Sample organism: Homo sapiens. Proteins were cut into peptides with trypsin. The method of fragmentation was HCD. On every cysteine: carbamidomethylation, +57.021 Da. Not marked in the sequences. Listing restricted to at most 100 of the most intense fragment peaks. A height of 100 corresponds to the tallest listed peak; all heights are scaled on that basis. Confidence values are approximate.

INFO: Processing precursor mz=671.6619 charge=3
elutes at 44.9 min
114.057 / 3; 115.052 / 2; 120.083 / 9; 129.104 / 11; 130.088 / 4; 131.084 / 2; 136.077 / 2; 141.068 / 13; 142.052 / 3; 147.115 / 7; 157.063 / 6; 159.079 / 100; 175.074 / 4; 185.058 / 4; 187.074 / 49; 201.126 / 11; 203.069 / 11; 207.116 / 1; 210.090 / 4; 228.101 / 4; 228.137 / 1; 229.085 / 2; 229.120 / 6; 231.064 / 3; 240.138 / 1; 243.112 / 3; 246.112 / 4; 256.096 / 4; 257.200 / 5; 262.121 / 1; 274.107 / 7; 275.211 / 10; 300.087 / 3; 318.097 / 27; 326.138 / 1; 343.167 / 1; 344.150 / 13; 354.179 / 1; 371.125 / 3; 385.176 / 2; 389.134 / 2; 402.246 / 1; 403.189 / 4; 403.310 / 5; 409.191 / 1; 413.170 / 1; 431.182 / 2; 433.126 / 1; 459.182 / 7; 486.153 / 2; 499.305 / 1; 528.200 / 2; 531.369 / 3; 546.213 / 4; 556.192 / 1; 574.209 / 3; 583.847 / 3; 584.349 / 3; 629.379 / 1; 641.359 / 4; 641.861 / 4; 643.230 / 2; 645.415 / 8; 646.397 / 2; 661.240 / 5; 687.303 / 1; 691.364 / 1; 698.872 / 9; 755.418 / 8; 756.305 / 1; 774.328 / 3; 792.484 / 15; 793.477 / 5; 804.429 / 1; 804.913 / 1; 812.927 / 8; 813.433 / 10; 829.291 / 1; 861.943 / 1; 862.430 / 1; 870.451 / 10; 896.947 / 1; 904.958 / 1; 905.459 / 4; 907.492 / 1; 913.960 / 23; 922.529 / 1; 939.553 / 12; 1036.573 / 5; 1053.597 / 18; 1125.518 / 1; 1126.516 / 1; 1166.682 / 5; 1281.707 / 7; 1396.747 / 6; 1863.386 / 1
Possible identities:
1. DASDDLDDLNFFNQKKK	secure
Theoretical neutral mass: 2011.9487 Da
Matched intensity: 82%
Bond coverage: 15 of 16
Matched peaks:
147.115 → y1 +K
275.211 → y2 +K
403.310 → y3 +K
531.369 → y4 +Q
645.415 → y5 +N
792.484 → y6 +F
939.553 → y7 +F
1053.597 → y8 +N
1166.682 → y9 +L
583.847 → y9++
1281.707 → y10 +D
641.359 → y10++
1396.747 → y11 +D
698.872 → y11++
755.418 → y12++ +L
812.927 → y13++ +D
870.451 → y14++ +D
913.960 → y15++ +S
187.074 → b2 +DA
274.107 → b3 +S
389.134 → b4 +D
129.104 → y1-H2O
130.088 → y1-NH3
257.200 → y2-H2O
922.529 → y7-NH3
1036.573 → y8-NH3
904.958 → y15-H2O++
256.096 → b3-H2O
371.125 → b4-H2O
486.153 → b5-H2O
829.291 → b8-H2O
159.079 → a2
246.112 → a3
175.074 → SD-CO internal
185.058 → SD-H2O internal
201.126 → DL-CO internal
203.069 → SD internal
228.137 → LN internal
229.120 → DL internal
231.064 → DD internal
243.112 → NQ internal
262.121 → NF internal
300.087 → SDD-H2O internal
318.097 → SDD internal
343.167 → DLN internal
344.150 → DDL internal
409.191 → NFF internal
431.182 → SDDL internal
499.305 → NQKK internal
120.083 → imm(F)
584.349 → y9++ iso1
641.861 → y10++ iso1
813.433 → y13++ iso1